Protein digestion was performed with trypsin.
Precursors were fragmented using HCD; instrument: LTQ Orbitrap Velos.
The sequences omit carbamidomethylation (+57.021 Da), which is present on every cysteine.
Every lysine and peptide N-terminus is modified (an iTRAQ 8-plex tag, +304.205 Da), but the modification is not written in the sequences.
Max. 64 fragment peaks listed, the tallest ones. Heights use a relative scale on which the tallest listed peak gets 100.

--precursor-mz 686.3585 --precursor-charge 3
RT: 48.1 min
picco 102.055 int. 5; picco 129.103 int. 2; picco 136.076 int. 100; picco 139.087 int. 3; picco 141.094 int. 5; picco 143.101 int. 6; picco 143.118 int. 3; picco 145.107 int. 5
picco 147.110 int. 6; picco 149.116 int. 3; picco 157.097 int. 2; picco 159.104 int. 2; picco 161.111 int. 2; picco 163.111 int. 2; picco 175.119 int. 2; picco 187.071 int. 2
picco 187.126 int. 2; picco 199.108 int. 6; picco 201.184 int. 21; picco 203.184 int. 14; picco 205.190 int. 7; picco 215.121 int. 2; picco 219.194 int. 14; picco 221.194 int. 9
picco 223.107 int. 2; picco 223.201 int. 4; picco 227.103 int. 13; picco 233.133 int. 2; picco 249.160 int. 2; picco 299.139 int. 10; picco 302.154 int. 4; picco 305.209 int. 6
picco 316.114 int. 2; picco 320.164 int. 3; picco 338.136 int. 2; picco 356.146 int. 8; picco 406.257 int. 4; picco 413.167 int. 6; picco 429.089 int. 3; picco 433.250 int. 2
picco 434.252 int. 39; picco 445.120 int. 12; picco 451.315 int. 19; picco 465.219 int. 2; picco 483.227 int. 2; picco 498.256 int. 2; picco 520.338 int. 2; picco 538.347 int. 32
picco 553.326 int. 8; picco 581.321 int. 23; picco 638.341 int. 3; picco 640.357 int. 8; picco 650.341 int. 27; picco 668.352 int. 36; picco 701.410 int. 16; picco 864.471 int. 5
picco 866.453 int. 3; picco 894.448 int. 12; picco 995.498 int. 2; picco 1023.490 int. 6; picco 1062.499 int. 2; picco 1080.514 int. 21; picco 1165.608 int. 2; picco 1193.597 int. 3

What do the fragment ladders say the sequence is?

The neutral mass of the precursor (m/z 686.3585, 3+) is 2056.054 Da.

For the y series, read from the C-terminus and start from water plus a proton (19.018):
y1 451.315: +432.297 = K(+304.21)
y2 538.347: +87.032 = S
y3 701.410: +163.063 = Y
y4 864.471: +163.061 = Y
Beyond the last y ion, up to the whole peptide (MH+): 1192.59 = an unresolved gap

b series, N-terminal end first, starting from the mass of a proton (1.007):
b1 434.252: +433.245 = E with the terminal +304.21
b2 581.321: +147.069 = F
b3 668.352: +87.031 = S
b5 894.448: +226.096 = a gap consistent with E + P
b6 1023.490: +129.042 = E
b7 1080.514: +57.024 = G
b8 1193.597: +113.083 = L/I

Putting the steps together: EFS[226.096 Da]EGLYYSK. This is not a full sequence. L is written for L/I.

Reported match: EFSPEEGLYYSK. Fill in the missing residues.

The gap of 226.096 is PE, calculated 226.095.
Peptide mass: 2056.061 Da (calculated).

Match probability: 99%
Explained peaks: 102.055 (imm(E)) | 136.076 (imm(Y)) | 187.071 (int(EG)) | 199.108 (int(PE-CO)) | 227.103 (int(PE)) | 305.209 (cleaved tag) | 316.114 (int(EEG)) | 338.136 (int(PEE-H2O)) | 356.146 (int(PEE)) | 406.257 (a1) | 413.167 (int(PEEG)) | 434.252 (b1) | 451.315 (y1) | 520.338 (y2-H2O) | 538.347 (y2) | 553.326 (a2) | 581.321 (b2) | 640.357 (a3) | 650.341 (b3-H2O) | 668.352 (b3) | 701.410 (y3) | 864.471 (y4) | 866.453 (a5) | 894.448 (b5) | 995.498 (a6) | 1023.490 (b6) | 1062.499 (b7-H2O) | 1080.514 (b7) | 1165.608 (a8) | 1193.597 (b8)